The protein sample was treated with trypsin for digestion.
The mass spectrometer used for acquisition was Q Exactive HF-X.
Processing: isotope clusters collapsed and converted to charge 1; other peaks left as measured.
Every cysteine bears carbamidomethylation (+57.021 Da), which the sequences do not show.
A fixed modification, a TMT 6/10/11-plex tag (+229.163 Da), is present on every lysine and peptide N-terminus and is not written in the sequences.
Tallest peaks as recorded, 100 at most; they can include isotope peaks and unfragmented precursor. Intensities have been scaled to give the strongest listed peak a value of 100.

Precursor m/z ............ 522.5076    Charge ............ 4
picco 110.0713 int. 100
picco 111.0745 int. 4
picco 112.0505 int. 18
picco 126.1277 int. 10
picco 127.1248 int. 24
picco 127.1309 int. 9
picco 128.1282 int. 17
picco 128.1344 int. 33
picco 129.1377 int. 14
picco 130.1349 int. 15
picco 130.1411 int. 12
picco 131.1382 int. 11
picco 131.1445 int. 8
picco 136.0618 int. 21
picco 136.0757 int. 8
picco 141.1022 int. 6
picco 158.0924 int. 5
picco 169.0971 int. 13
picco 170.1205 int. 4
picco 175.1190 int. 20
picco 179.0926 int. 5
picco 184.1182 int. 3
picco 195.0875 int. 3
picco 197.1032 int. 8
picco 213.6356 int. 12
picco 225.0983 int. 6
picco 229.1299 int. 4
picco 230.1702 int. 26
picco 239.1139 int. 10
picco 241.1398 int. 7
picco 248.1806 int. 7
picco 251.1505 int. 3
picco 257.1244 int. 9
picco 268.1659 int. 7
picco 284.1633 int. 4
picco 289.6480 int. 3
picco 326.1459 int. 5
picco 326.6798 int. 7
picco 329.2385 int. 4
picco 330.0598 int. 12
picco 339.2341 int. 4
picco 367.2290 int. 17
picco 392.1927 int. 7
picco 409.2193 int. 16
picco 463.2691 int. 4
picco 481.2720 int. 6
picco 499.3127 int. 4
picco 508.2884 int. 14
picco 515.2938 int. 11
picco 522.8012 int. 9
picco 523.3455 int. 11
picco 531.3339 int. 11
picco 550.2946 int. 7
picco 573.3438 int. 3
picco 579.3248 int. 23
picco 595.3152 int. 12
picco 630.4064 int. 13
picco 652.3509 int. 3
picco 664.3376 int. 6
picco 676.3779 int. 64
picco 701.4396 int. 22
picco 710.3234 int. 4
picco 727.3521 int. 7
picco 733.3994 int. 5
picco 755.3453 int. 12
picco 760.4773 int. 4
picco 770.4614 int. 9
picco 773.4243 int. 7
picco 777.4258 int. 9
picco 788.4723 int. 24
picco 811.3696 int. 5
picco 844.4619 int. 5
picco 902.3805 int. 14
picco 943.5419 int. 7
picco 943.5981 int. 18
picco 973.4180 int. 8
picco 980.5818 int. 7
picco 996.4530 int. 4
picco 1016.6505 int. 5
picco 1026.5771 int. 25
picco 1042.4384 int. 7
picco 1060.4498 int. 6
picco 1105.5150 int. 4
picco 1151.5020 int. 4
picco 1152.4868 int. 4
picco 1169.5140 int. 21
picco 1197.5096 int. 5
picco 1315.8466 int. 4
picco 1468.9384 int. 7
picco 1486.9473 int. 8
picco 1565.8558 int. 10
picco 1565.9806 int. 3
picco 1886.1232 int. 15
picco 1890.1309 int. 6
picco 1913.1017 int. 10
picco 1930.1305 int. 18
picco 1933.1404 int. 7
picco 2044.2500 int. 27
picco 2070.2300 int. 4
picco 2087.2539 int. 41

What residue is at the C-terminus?
It is arginine (R).

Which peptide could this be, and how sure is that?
{"HNNCM(ox)ASHLTPAVYAR": "firm"}

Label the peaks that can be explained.
imm(H) at 110.0713 | y6 at 676.3779 | reporter at 128.1344 | intact tag at 230.1702 | reporter at 127.1248 | y5 at 579.3248 | a8 at 1169.5140 | y1 at 175.1190 | b1 at 367.2290 | reporter at 128.1282 | y3 at 409.2193 | reporter at 130.1349 | y4 at 508.2884 | reporter at 129.1377 | b5 at 902.3805 | b3 at 595.3152 | b4 at 755.3453 | reporter at 130.1411 | reporter at 131.1382 | reporter at 126.1277 | y7 at 777.4258 | reporter at 127.1309 | b6 at 973.4180 | imm(Y) at 136.0757 | reporter at 131.1445 | a4 at 727.3521 | int. PAV at 268.1659 | y3-NH3 at 392.1927 | b2++ at 241.1398 | b7-H2O at 1042.4384 | b7 at 1060.4498 | b2 at 481.2720 | y1-NH3 at 158.0924 | b8 at 1197.5096 | y2-NH3 at 229.1299 | a1 at 339.2341 | imm(H) iso1 at 111.0745 | b7-CH4SO at 996.4530 | b1++ at 184.1182 | b3-NH3++ at 289.6480

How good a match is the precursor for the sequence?
The calculated m/z is 522.5083, so the error is -1.3 ppm.

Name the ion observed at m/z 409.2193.
Identity of m/z 409.2193: y3 - the last 3 residues (YAR), charge 1+.